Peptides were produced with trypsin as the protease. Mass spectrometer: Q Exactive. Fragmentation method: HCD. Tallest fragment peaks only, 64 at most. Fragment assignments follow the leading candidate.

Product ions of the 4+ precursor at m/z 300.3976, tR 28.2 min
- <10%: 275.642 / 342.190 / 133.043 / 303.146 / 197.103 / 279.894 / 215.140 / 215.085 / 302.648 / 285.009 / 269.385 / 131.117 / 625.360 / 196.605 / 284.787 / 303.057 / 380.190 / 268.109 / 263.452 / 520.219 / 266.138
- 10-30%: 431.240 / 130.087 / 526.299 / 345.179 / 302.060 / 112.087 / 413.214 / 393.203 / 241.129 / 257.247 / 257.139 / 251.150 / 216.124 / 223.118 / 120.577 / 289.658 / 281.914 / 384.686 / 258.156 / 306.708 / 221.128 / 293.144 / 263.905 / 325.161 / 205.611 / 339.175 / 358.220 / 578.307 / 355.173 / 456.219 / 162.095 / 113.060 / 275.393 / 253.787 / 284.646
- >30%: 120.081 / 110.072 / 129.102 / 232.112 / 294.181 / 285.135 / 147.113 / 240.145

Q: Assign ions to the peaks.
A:
120.081  Imm-F
110.072  Imm-H
129.102  y1-H2O
294.181  y2
285.135  int(FH)
147.113  y1
240.145  b2-H2O
431.240  y3
130.087  y1-NH3
112.087  Imm-R-NH3
241.129  b2-NH3
257.139  int(FH-CO)
216.124  y3 2+
120.577  b2-H2O 2+
289.658  y4 2+
258.156  b2
578.307  y4
456.219  b4-CH4SO
520.219  b4

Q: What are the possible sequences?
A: TRM(ox)DTFHFK
Reliability: 0.99
Alternative assignments: none found

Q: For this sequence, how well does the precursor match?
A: The calculated m/z equals 300.3973; accordingly, the error equals +1.0 ppm.